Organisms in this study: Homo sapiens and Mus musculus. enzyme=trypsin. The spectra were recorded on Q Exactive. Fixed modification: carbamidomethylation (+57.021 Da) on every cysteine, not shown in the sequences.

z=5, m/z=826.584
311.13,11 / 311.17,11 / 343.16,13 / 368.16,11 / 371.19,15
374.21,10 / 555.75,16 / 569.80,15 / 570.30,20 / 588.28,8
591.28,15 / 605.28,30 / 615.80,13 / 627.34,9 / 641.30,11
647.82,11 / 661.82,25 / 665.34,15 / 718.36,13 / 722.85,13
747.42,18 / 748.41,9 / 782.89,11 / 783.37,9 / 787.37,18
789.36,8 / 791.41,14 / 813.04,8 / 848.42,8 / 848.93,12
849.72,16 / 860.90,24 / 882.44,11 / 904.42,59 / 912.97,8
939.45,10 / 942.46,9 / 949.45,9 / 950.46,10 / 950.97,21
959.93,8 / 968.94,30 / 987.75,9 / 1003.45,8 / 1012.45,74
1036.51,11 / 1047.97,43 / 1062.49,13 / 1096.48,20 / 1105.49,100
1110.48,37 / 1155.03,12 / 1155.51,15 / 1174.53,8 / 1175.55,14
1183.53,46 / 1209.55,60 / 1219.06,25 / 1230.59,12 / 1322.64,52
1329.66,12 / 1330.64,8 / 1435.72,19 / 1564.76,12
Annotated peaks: 343.16 = internal AGVD, 371.19 = internal LEQ, 374.21 = y6 2+, 555.75 = b10 2+, 605.28 = b11 2+, 615.80 = y11 2+, 641.30 = b5, 661.82 = b12 2+, 665.34 = y12 2+, 718.36 = b13 2+, 722.85 = y13 2+, 747.42 = y6, 782.89 = b14 2+, 787.37 = y14 2+, 789.36 = y22 3+, 813.04 = y23 3+, 860.90 = y15 2+, 882.44 = b16 2+, 904.42 = y16 2+, 959.93 = y17-H2O 2+, 968.94 = y17 2+, 1003.45 = y18-H2O 2+, 1012.45 = y18 2+, 1036.51 = y9, 1047.97 = y19 2+, 1096.48 = y20-H2O 2+, 1105.49 = y20 2+, 1110.48 = b10, 1155.03 = y21 2+, 1174.53 = y22-H2O 2+, 1183.53 = y22 2+, 1209.55 = b11, 1219.06 = y23 2+, 1230.59 = y11, 1322.64 = b12, 1329.66 = y12, 1435.72 = b13, 1564.76 = b14
Candidate peptides: {"FLNEHPGGEEVLLEQAGVDASESFEDVGHSSDAREMLK": "confident, 99%"}
Molecular formula: C176H270N48O65S
Monoisotopic mass: 4127.9018 Da
Matched intensity: 75%
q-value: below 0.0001
Source protein: Cytochrome b5 type B (CYB5B, O43169)
Position in protein: 55-92
Species: Homo sapiens
Observed mass: 4127.884 Da